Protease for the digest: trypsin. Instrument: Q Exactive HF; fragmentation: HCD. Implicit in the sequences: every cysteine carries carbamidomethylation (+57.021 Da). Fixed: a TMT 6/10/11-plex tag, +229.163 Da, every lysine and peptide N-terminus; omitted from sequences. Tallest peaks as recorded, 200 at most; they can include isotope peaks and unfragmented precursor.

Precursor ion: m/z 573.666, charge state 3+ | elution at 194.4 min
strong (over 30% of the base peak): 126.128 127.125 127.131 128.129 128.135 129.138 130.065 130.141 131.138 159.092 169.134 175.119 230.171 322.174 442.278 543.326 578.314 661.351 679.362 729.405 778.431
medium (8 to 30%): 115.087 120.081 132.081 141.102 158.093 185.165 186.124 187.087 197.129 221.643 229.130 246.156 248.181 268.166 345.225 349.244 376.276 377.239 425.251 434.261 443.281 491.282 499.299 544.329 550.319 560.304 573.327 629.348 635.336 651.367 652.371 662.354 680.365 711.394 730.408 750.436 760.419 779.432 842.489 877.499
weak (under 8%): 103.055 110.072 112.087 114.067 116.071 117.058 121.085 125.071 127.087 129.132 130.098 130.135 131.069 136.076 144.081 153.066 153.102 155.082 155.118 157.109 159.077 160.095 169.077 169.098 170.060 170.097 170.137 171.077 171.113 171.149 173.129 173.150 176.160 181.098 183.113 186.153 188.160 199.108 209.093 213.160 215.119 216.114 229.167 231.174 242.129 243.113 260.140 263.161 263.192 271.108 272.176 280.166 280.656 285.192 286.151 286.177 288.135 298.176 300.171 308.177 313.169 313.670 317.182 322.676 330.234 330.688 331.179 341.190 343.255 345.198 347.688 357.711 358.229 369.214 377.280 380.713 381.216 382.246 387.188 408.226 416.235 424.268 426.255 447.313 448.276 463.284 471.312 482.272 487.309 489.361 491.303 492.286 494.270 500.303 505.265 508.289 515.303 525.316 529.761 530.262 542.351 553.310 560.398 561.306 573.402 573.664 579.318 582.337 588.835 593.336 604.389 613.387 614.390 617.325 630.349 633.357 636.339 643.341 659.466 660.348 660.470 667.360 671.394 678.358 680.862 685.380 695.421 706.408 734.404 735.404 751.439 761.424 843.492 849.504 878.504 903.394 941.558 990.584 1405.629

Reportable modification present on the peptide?
The answer is no.

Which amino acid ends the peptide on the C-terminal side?
Arginine (R)

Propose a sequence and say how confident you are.
FGGSTVVLWTPVAR
Confidence: almost certain, 99%

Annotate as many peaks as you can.
230.171	tag ion
679.362	b5+
159.092	W immonium
442.278	y4+
661.351	b5-H2O+
175.119	y1+
778.431	b6+
729.405	y6+
128.129	tag reporter
128.135	tag reporter
543.326	y5+
127.131	tag reporter
127.125	tag reporter
130.141	tag reporter
129.138	tag reporter
169.134	int PV-CO
131.138	tag reporter
578.314	b4+
126.128	tag reporter
651.367	a5+
491.282	b3+
120.081	F immonium
197.129	int PV
425.251	y4-NH3+
877.499	b7+
680.365	b5+ 13C
750.436	a6+
377.239	b1+
662.354	b5-H2O+ 13C
185.165	int VL-CO
560.304	b4-H2O+
221.643	y4++
268.166	int PVA
842.489	y7+
434.261	b2+
730.408	y6+ 13C
229.130	y2-NH3+
158.093	y1-NH3+
760.419	b6-H2O+
443.281	y4+ 13C
779.432	b6+ 13C
246.156	y2+
550.319	a4+
711.394	y6-H2O+
345.225	y3+
544.329	y5+ 13C
349.244	a1+
652.371	a5+ 13C
130.135	tag reporter
300.171	int LW
878.504	b7+ 13C
941.558	y8+
298.176	int TPV
181.098	int TP-H2O
280.166	int TPV-H2O
129.132	tag reporter
171.113	int VA
231.174	tag ion 13C
843.492	y7+ 13C
579.318	b4+ 13C
272.176	int LW-CO
160.095	W immonium 13C
288.135	int WT
157.109	y1-H2O+
573.664	prec+++
263.161	y5-H2O++
463.284	a3+
751.439	a6+ 13C
426.255	y4-NH3+ 13C
761.424	b6-H2O+ 13C
112.087	R-NH3 immonium
199.108	int TP
424.268	y4-H2O+
849.504	a7+
213.160	int VL
170.137	int PV-CO 13C
121.085	F immonium 13C
369.214	int TPVA
990.584	b8+
525.316	y5-H2O+
561.306	b4-H2O+ 13C
492.286	b3+ 13C
260.140	int WT-CO

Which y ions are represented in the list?
y1, y2, y3, y4, y5, y6, y7 and y8.